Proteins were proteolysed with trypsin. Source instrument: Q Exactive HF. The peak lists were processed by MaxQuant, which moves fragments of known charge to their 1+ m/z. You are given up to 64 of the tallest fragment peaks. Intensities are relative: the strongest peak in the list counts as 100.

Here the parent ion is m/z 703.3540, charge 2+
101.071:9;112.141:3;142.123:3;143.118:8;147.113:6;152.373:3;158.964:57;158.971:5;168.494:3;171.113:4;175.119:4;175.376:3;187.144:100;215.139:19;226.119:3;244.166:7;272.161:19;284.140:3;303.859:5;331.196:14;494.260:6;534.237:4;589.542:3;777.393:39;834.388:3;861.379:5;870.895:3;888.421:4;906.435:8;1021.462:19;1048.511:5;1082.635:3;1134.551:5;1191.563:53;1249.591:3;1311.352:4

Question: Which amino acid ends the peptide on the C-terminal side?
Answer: K = lysine.

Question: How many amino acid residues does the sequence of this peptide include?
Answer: The peptide has 12 residues.

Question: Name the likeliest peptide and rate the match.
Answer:
1. TLGLDEPWYSPK | 99%

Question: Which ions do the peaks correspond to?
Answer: 187.144 a2, 1191.563 y10, 777.393 y6, 1021.462 y8, 272.161 b3, 215.139 b2, 331.196 y3, 906.435 y7, 143.118 int(LG-CO), 244.166 y2, 147.113 y1, 494.260 y4, 1134.551 y9, 534.237 int(PWYS), 171.113 int(LG), 888.421 y7-H2O, 284.140 int(PW)

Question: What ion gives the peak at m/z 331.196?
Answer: The signal at m/z 331.196 is annotated y3: the last 3 residues (SPK), charge 1+.

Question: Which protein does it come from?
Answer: Peptide/opine/nickel ABC uptake transporter, permease protein (appB, A0A060HH10), residues 78 to 89.